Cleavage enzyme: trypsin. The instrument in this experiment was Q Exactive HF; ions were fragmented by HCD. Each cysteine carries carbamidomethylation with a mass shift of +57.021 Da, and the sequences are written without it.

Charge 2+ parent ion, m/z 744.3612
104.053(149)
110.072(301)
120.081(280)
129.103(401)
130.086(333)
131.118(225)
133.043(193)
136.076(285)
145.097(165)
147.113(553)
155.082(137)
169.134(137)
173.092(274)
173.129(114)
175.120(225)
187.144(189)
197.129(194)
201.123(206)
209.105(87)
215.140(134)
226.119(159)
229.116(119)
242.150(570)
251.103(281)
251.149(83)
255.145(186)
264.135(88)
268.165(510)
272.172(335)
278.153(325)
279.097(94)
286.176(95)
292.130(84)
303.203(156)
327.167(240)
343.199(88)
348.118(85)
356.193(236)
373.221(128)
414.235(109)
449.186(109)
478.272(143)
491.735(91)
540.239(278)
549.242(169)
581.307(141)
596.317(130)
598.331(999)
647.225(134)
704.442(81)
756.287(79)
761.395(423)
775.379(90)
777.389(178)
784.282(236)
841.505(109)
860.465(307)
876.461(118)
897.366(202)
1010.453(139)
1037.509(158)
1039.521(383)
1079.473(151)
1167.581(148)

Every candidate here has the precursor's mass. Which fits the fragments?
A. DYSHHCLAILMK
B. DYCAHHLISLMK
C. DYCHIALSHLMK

Candidate B: DYCAHHLISLMK.

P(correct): 0.99
Annotated peaks:
* 104.053 = imm. M
* 110.072 = imm. H
* 129.103 = y_1-H2O
* 130.086 = y_1-NH3
* 133.043 = imm. C(cam)
* 136.076 = imm. Y
* 147.113 = y_1
* 251.103 = a_2
* 278.153 = y_2
* 279.097 = b_2
* 449.186 = b_7^2+
* 478.272 = y_4
* 540.239 = b_9-H2O^2+
* 549.242 = b_9^2+
* 596.317 = y_10-H2O^2+
* 647.225 = b_5
* 704.442 = y_6
* 756.287 = a_6
* 784.282 = b_6
* 841.505 = y_7
* 897.366 = b_7
* 1010.453 = b_8
* 1079.473 = b_9-H2O